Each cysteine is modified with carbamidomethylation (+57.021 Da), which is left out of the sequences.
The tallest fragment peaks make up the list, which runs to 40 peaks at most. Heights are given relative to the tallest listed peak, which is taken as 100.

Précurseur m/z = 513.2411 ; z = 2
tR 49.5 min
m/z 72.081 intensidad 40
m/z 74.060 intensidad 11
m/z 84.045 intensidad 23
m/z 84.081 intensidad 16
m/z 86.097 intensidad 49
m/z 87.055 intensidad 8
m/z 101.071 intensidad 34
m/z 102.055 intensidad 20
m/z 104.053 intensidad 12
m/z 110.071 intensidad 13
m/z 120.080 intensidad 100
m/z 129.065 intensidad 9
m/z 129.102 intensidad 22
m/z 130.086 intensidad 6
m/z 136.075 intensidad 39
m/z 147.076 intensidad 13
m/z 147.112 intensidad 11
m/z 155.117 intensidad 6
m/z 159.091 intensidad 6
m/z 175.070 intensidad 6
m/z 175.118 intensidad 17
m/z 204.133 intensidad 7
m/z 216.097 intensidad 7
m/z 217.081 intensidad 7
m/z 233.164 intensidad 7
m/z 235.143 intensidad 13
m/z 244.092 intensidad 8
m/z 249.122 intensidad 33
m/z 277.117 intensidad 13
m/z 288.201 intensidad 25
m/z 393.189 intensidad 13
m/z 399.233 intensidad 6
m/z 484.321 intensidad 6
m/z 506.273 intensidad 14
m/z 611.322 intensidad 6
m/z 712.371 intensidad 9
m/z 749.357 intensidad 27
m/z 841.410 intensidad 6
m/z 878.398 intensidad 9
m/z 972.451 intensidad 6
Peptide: FENELSMR
Probability correct: 0.75
Also possible: FENELAM(+15.99)R 0.20
Measured neutral mass: 1024.468 Da
Assigned peaks, assuming the first: y(1) (175.118), y(3) (393.189), y(4) (506.273), y(6) (749.357), y(7) (878.398), b(2) (277.117), a(2) (249.122), internal EN-CO (216.097), internal EN (244.092), E-H2O immonium (84.045), L/I immonium (86.097), N immonium (87.055), E immonium (102.055), M immonium (104.053), F immonium (120.080)
Probably mixed in: SSQYVMETAHDLR, 3+, precursor 512.91. Ions: b(2) (175.070), y(2) (288.201), y(5) (611.322), y(6) (712.371), y(7) (841.410), y(8) (972.451)

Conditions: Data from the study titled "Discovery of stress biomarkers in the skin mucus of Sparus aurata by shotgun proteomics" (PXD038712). The sample was taken from Sparus aurata. The sample: material: skin mucus; treatment: hypoxia. Protein cleavage by trypsin. Spectrometer: Q Exactive.